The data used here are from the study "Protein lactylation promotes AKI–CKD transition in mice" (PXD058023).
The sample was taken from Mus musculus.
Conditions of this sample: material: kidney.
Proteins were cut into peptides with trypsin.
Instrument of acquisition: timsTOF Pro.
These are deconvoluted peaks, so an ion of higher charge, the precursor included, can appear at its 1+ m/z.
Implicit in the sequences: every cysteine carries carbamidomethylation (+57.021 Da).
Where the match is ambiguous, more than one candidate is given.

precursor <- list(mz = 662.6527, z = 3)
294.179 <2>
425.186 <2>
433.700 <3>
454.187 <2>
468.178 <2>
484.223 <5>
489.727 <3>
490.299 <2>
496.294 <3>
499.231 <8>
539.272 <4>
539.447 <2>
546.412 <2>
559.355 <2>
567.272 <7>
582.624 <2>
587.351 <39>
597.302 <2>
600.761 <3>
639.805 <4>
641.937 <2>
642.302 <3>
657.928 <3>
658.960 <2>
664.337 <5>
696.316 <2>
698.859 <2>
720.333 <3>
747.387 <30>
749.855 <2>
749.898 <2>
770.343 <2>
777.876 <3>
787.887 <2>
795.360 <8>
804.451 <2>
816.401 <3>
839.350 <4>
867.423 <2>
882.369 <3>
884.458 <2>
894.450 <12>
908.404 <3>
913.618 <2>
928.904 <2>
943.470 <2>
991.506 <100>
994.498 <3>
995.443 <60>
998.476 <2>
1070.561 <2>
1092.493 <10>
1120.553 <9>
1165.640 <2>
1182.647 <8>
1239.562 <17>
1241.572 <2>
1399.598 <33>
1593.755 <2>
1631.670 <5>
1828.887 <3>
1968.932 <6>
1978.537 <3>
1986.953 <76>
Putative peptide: GVCHIPMAEPFCPK(hib)TR
Confidence: strong
Modified residues: hydroxyisobutyrylation on K14 | Formula: C86H136N24O24S3 | Bond coverage: 9 of 15 | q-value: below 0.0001 | Protein's organism: Mus musculus
Labelled peaks:
y4^2	294.179
b8^2	433.700
b4	454.187
y3	490.299
a5	539.272
b5	567.272
y4	587.351
y5	747.387
b7	795.360
y6	894.450
y7	991.506
b9	995.443
b10	1092.493
y8	1120.553
b11	1239.562
b12	1399.598